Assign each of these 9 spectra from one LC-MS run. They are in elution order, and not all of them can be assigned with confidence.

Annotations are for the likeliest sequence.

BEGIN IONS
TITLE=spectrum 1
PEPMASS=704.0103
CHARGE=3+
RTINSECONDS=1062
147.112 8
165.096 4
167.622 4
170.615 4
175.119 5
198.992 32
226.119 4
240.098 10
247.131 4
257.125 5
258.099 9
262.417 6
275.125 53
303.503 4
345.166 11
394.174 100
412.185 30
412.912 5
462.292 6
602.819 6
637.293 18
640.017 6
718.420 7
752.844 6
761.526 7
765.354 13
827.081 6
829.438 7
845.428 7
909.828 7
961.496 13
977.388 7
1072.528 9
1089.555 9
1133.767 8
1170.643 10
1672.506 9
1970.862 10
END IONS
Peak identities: 147.112 is y1, 226.119 is int(PQ), 247.131 is a2, 257.125 is int(QQ), 275.125 is b2, 394.174 is b3-H2O, 412.185 is b3, 462.292 is y4, 637.293 is b5, 765.354 is b6, 829.438 is y7-NH3, 961.496 is y8, 1072.528 is y9-NH3, 1089.555 is y9
Top candidate: HHHPQQQQQDQQQTTIK
Confidence: firm
Alternative assignments: none
Modified residues: none

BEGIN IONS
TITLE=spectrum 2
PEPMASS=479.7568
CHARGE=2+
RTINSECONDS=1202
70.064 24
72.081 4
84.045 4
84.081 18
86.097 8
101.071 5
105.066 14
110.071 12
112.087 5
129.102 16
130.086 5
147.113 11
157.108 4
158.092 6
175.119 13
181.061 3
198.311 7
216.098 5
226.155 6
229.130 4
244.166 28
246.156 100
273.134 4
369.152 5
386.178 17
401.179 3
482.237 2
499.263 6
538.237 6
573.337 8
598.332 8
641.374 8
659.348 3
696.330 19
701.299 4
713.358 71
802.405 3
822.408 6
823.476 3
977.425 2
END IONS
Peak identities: 72.081 is V immonium, 86.097 is L/I immonium, 112.087 is R-NH3 immonium, 157.108 is y1-H2O, 158.092 is y1-NH3, 175.119 is y1, 229.130 is y2-NH3, 246.156 is y2, 369.152 is b3-NH3, 386.178 is b3, 482.237 is b4-NH3, 499.263 is b4, 573.337 is y5, 598.332 is b5, 696.330 is b6-NH3, 713.358 is b6, 802.405 is y7
Top candidate: RNDIVDAR
Confidence: firm
Alternative assignments: none
Modified residues: none

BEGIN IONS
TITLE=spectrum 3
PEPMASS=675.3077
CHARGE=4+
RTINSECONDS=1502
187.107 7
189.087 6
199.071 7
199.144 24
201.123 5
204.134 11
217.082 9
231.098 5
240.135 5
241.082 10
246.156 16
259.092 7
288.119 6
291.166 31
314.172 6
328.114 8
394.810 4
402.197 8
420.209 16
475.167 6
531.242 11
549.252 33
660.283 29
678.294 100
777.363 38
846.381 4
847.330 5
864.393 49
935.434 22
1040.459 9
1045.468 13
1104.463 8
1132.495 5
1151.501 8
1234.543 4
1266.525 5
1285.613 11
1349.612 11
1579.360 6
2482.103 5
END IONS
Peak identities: 187.107 is y2-NH3, 189.087 is int(DT-CO), 199.071 is int(DT-H2O), 199.144 is b2, 204.134 is y2, 217.082 is int(DT), 231.098 is int(TE), 241.082 is int(EE-H2O), 259.092 is int(EE), 288.119 is int(TAD), 291.166 is y3, 314.172 is b3, 402.197 is y4-H2O, 420.209 is y4, 475.167 is int(DTEE), 531.242 is y5-H2O, 549.252 is y5, 660.283 is y6-H2O, 678.294 is y6, 777.363 is y7, 846.381 is y8-H2O, 864.393 is y8, 935.434 is y9, 1045.468 is b9, 1132.495 is b10, 1151.501 is y11, 1266.525 is y12, 1349.612 is precursor(2+)
Top candidate: VVDTEEKEDSKTADSEASVEEESGK
Confidence: firm
Alternative assignments: none
Modified residues: none

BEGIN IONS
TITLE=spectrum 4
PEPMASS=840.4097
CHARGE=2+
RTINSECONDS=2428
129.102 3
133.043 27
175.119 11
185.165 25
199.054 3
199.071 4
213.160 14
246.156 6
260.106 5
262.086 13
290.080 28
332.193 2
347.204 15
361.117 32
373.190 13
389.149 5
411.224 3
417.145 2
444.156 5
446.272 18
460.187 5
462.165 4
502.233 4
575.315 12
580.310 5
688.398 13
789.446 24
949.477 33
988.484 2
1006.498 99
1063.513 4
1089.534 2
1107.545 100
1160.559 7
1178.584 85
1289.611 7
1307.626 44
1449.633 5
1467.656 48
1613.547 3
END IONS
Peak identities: 133.043 is C(cam) immonium, 175.119 is y1, 185.165 is a2, 213.160 is b2, 246.156 is y2, 260.106 is int(VC(cam)), 262.086 is int(C(cam)T), 290.080 is int(C(cam)E), 347.204 is y3, 361.117 is int(C(cam)EA), 373.190 is b3, 389.149 is int(VC(cam)E), 446.272 is y4, 460.187 is int(VC(cam)EA), 462.165 is int(C(cam)EAT), 502.233 is b4, 575.315 is y5, 688.398 is y6, 789.446 is y7, 949.477 is y8, 988.484 is y9-H2O, 1006.498 is y9, 1089.534 is y10-H2O, 1107.545 is y10, 1178.584 is y11, 1289.611 is y12-H2O, 1307.626 is y12, 1449.633 is y13-H2O, 1467.656 is y13
Top candidate: IVC(cam)EATGC(cam)TLEVTAR
Confidence: firm
Alternative assignments: none
Modified residues: carbamidomethylation on C3 and carbamidomethylation on C8

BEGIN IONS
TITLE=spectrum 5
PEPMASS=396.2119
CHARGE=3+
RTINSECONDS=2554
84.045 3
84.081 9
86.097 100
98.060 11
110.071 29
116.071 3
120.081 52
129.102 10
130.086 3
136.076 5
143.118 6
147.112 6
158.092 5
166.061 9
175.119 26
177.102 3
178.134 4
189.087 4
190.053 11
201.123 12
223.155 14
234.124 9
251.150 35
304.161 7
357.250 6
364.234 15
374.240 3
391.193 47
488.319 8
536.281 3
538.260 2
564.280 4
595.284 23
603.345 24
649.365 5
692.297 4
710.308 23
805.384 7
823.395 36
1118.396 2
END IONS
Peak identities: 84.045 is E-H2O immonium, 86.097 is L/I immonium, 110.071 is H immonium, 120.081 is F immonium, 158.092 is y1-NH3, 175.119 is y1, 223.155 is int(LH-CO), 251.150 is int(LH), 304.161 is y2, 364.234 is b3, 391.193 is y3, 538.260 is y4, 595.284 is y5, 649.365 is b6, 692.297 is y6-H2O, 710.308 is y6, 805.384 is y7-H2O, 823.395 is y7
Top candidate: ILHIDGFSER
Confidence: good
Alternative assignments: IHLIDGFSER, speculative
The peaks leave doubt about the order of one residue pair.
Modified residues: none

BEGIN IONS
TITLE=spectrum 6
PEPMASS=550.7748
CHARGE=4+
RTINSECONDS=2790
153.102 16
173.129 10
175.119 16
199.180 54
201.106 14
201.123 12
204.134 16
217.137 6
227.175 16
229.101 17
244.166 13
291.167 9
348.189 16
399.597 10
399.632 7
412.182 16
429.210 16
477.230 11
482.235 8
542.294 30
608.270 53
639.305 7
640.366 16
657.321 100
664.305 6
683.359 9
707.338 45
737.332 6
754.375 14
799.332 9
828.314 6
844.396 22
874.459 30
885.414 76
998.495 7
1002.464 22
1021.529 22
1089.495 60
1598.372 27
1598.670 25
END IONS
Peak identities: 173.129 is int(LS-CO), 199.180 is int(LL-CO), 201.106 is int(PM-CO), 201.123 is int(LS), 204.134 is y2, 227.175 is int(LL), 229.101 is int(PM), 291.167 is y3, 348.189 is y4, 412.182 is b4-NH3, 429.210 is b4, 477.230 is y5, 542.294 is b5, 608.270 is y6, 639.305 is b6-H2O, 657.321 is b6, 707.338 is y7, 754.375 is b7, 844.396 is y8, 885.414 is b8, 998.495 is b9, 1002.464 is y10, 1089.495 is y11
Top candidate: KGENIDPMLLSGTHVMEGSGK
Confidence: firm
Alternative assignments: none
Modified residues: none

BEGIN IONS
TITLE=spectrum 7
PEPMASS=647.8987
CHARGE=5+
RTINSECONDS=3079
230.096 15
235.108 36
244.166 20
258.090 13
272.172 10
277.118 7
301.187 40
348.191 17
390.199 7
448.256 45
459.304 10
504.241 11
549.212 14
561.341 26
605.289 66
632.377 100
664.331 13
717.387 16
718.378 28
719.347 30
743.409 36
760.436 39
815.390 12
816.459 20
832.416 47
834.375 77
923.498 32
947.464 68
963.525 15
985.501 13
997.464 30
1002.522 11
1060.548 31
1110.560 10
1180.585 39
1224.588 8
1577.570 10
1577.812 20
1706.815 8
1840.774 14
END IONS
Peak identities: 244.166 is y2, 301.187 is y3, 448.256 is y4, 549.212 is int(PYC(cam)Q), 561.341 is y5, 632.377 is y6, 743.409 is y7-NH3, 760.436 is y7, 923.498 is y8, 1180.585 is y10
Top candidate: TLTAGSHC(cam)EHDGKPYC(cam)QIPC(cam)YQALFGPK
Confidence: good
Alternative assignments: none
Modified residues: carbamidomethylation on C8, carbamidomethylation on C16 and carbamidomethylation on C20
Further peaks fit a co-eluting peptide: GKYSEVFEGLNITNNEK/3 at m/z 647.99, with 390.199 is y3, 504.241 is y4, 605.289 is y5, 664.331 is b6, 718.378 is y6, 832.416 is y7, 997.464 is b9, 1002.522 is y9, 1224.588 is b11

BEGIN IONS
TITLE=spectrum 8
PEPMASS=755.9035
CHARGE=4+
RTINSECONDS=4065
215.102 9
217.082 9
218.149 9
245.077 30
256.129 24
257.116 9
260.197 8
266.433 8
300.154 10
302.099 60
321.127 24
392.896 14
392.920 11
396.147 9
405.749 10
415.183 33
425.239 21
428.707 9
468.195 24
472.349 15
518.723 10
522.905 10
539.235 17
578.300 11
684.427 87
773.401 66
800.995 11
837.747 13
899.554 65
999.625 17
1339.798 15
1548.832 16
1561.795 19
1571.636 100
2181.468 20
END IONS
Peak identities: 260.197 is y2, 300.154 is b3, 302.099 is int(GED), 415.183 is b4, 425.239 is int(PDVL), 472.349 is y4, 684.427 is y6, 899.554 is y8, 1339.798 is y12
Top candidate: LGEDVSSVTDEWILHNNLVSKPDVLIK
Confidence: good
Alternative assignments: none
Modified residues: none

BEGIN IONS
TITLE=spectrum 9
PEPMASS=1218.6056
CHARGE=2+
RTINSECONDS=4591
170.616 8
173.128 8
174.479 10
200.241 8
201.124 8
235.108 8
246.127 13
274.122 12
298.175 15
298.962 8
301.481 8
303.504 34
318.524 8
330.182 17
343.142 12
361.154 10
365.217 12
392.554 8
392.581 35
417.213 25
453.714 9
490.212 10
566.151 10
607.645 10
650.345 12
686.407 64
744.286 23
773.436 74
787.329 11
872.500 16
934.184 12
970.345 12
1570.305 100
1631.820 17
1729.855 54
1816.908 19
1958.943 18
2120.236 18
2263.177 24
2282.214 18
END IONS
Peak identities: 235.108 is b2, 298.175 is int(ISP), 330.182 is b3-H2O, 343.142 is int(SIC(cam)-H2O), 361.154 is int(SIC(cam)), 490.212 is b4-H2O, 686.407 is y6, 773.436 is y7, 872.500 is y8, 1631.820 is y15
Top candidate: FSIC(cam)ISPGVMDEDIVSPSLLEK
Confidence: tentative
Alternative assignments: none

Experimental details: The origin of the sample is Schistosoma mansoni. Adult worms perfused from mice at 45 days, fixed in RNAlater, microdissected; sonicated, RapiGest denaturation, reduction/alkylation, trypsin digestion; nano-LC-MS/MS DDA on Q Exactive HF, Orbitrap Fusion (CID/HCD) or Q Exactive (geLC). Conditions of this sample: material: esophageal fragment; time: adult, 45 days after mouse infection. The peptides result from digestion with trypsin.